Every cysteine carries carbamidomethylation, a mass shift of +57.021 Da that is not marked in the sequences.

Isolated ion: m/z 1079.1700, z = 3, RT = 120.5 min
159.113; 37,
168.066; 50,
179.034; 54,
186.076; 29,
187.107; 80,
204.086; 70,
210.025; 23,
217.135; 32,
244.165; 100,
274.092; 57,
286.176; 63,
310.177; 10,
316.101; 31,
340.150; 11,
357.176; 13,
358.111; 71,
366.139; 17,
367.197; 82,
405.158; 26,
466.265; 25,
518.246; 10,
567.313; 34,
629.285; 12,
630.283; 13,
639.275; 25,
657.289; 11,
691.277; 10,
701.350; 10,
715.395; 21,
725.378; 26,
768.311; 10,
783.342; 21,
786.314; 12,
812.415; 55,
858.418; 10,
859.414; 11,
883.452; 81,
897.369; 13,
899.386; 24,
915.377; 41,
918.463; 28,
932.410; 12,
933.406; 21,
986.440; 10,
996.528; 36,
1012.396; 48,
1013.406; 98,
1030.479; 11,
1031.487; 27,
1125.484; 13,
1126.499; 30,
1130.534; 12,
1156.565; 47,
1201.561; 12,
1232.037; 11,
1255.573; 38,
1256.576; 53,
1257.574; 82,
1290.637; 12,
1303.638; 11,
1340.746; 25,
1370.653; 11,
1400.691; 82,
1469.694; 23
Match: QLDAGGDQFVVGANM(ox)NDSPFCLASSATVGYK (90%)
Error: +8.8 ppm
Intensity explained: 35%
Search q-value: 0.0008
Protein match: Fish-egg lectin (FEL, B5X7U2)
Protein positions: 101-131
Protein's organism: Salmo salar
Neutral mass: 3234.488 Da
Order not fixed by the main ion series: Q1-D3, A4-D7, Q8-F9, G12-S18, S25-A26, Y30-K31
Labelled peaks:
159.113; 37 = n/a,
168.066; 50 = n/a,
179.034; 54 = n/a,
186.076; 29 = n/a,
187.107; 80 = n/a,
204.086; 70 = n/a,
210.025; 23 = n/a,
217.135; 32 = n/a,
244.165; 100 = n/a,
274.092; 57 = n/a,
286.176; 63 = n/a,
310.177; 10 = y2,
316.101; 31 = n/a,
340.150; 11 = b3-NH3,
357.176; 13 = b3,
358.111; 71 = n/a,
366.139; 17 = n/a,
367.197; 82 = y3,
405.158; 26 = int. PFC,
466.265; 25 = y4,
518.246; 10 = int. PFCL,
567.313; 34 = y5,
629.285; 12 = a7,
630.283; 13 = n/a,
639.275; 25 = b7-H2O,
657.289; 11 = b7,
691.277; 10 = n/a,
701.350; 10 = n/a,
715.395; 21 = n/a,
725.378; 26 = y7,
768.311; 10 = b8-NH3,
783.342; 21 = n/a,
786.314; 12 = n/a,
812.415; 55 = y8,
858.418; 10 = n/a,
859.414; 11 = n/a,
883.452; 81 = y9,
897.369; 13 = n/a,
899.386; 24 = n/a,
915.377; 41 = b9-NH3,
918.463; 28 = n/a,
932.410; 12 = b9,
933.406; 21 = n/a,
986.440; 10 = n/a,
996.528; 36 = y10,
1012.396; 48 = n/a,
1013.406; 98 = n/a,
1030.479; 11 = n/a,
1031.487; 27 = b10,
1125.484; 13 = n/a,
1126.499; 30 = n/a,
1130.534; 12 = b11,
1156.565; 47 = y11,
1201.561; 12 = n/a,
1232.037; 11 = n/a,
1255.573; 38 = n/a,
1256.576; 53 = n/a,
1257.574; 82 = n/a,
1290.637; 12 = n/a,
1303.638; 11 = y12,
1340.746; 25 = n/a,
1370.653; 11 = n/a,
1400.691; 82 = y13,
1469.694; 23 = y14-H2O

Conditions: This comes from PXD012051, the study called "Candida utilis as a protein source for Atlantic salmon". Species sampled: Salmo salar. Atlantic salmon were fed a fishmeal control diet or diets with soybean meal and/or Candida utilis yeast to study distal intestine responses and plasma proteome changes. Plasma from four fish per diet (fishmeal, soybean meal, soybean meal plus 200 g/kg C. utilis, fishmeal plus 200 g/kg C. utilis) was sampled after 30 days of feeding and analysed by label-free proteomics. Experimental condition: material: blood plasma. The peptides result from digestion with trypsin. The instrument in this experiment was Q Exactive.